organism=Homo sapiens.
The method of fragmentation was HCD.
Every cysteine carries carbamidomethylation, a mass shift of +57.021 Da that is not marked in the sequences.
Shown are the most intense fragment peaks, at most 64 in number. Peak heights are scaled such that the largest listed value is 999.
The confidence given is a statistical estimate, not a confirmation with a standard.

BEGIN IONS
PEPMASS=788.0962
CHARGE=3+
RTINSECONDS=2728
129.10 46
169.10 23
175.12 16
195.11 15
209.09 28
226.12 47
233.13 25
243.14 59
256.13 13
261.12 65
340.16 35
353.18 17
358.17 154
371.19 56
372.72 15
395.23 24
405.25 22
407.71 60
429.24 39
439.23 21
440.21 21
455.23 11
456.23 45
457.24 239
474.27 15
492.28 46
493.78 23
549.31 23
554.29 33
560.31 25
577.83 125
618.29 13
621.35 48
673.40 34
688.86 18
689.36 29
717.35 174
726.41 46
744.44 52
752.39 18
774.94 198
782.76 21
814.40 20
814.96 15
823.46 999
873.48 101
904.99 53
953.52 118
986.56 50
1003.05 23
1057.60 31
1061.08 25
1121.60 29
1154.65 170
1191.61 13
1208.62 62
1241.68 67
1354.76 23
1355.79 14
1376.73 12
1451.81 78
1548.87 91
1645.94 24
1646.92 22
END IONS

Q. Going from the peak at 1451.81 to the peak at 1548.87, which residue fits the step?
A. The residue matching the gap of 97.06 is proline (P), residue mass 97.05.

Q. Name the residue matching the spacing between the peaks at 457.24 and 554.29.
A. Between the peaks lies a gap of 97.05, matching proline (P), for which the residue mass is 97.05.

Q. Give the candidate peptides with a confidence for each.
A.
  NKDVPYPPPLSPAIEAIQKER, 0.99

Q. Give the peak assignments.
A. 169.10 (int PA) | 175.12 (y1) | 195.11 (int PP) | 226.12 (b2-NH3) | 233.13 (int PY-CO) | 243.14 (b2) | 256.13 (int SPA) | 261.12 (int PY) | 340.16 (b3-H2O) | 358.17 (b3) | 372.72 (y6^2) | 395.23 (int PPLS) | 405.25 (int PPPL) | 407.71 (b7^2) | 429.24 (a4) | 439.23 (b4-H2O) | 440.21 (b4-NH3) | 456.23 (b8^2) | 457.24 (b4) | 492.28 (int PPPLS) | 493.78 (y8^2) | 554.29 (b5) | 560.31 (y4) | 577.83 (y10^2) | 621.35 (y11^2) | 673.40 (y5) | 688.86 (b13^2) | 689.36 (a6) | 717.35 (b6) | 726.41 (y13^2) | 744.44 (y6) | 774.94 (y14^2) | 814.96 (y15-NH3^2) | 823.46 (y15^2) | 873.48 (y7) | 904.99 (y16^2) | 953.52 (y17^2) | 986.56 (y8) | 1003.05 (y18^2) | 1057.60 (y9) | 1121.60 (b10) | 1154.65 (y10) | 1191.61 (b11-NH3) | 1208.62 (b11) | 1241.68 (y11) | 1354.76 (y12) | 1451.81 (y13) | 1548.87 (y14)